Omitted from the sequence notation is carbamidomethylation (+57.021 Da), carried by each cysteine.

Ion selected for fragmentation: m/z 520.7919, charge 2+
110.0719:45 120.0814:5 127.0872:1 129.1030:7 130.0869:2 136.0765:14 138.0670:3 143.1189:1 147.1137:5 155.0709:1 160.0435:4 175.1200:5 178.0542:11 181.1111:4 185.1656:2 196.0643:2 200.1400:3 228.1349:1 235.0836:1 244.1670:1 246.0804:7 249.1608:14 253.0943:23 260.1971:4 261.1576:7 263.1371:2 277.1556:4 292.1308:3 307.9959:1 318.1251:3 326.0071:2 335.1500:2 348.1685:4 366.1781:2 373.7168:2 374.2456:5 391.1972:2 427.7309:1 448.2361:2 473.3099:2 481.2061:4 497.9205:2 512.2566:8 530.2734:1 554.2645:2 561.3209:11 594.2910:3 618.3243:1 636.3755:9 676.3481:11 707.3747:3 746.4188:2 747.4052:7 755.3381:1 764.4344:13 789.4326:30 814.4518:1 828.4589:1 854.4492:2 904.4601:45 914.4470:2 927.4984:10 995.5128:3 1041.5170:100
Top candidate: IYQYVINK
How sure: 99%
PTMs: none | Chemical formula: C50H77N11O13 | Error: -0.9 ppm | Intensity explained: 20% | Cleavages seen: 7 of 7 | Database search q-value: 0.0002 | Precursor neutral mass: 1039.569 Da
Fragment ions: 129.1030 -> y(1)-H2O, 130.0869 -> y(1)-NH3, 136.0765 -> Imm-Y, 147.1137 -> y(1), 249.1608 -> a(2), 261.1576 -> y(2), 277.1556 -> b(2), 374.2456 -> y(3), 473.3099 -> y(4), 636.3755 -> y(5), 747.4052 -> y(6)-NH3, 764.4344 -> y(6), 927.4984 -> y(7)

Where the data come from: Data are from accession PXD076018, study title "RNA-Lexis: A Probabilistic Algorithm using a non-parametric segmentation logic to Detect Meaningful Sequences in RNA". Taxonomy: Homo sapiens. Digestion was done with trypsin. The instrument used was Orbitrap Exploris 480. Where isotope peaks gave a fragment's charge, it was converted to its singly charged m/z.